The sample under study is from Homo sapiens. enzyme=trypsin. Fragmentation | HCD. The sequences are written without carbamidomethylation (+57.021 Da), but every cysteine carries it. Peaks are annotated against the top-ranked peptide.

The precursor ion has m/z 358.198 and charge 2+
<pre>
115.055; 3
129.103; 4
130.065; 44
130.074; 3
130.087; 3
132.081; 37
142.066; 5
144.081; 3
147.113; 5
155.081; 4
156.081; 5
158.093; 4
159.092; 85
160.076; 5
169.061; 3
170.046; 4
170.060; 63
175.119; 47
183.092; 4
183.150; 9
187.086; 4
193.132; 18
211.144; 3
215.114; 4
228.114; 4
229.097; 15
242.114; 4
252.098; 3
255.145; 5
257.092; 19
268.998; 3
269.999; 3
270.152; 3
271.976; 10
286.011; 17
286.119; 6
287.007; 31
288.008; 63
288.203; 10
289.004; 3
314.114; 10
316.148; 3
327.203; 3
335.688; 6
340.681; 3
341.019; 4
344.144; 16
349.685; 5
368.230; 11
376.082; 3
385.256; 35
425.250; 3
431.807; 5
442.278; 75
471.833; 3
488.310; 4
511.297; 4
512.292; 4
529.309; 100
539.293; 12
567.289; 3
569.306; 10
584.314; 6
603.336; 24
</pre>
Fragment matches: y1+ +R at 175.119, y2+ +L at 288.203, y3+ +P at 385.256, y4+ +G at 442.278, y5+ +S at 529.309, y1-NH3+ at 158.093, y3-NH3+ at 368.230, y4-NH3+ at 425.250, y5-H2O+ at 511.297, precursor-NH3++ at 349.685, int GP at 155.081, int PL-CO at 183.150, int PL at 211.144, int SGP at 242.114, imm W at 159.092
Putative peptide: WSGPLR
Confidence: near certain
Theoretical neutral mass: 714.3813 Da
Explained intensity: 43%
Backbone bonds with an ion: 5 of 5
From protein: TNF receptor-associated factor 4 (TRAF4, Q9BUZ4)
Organism: Homo sapiens
Neutral mass: 714.381 Da
Residues whose order the peaks leave open: none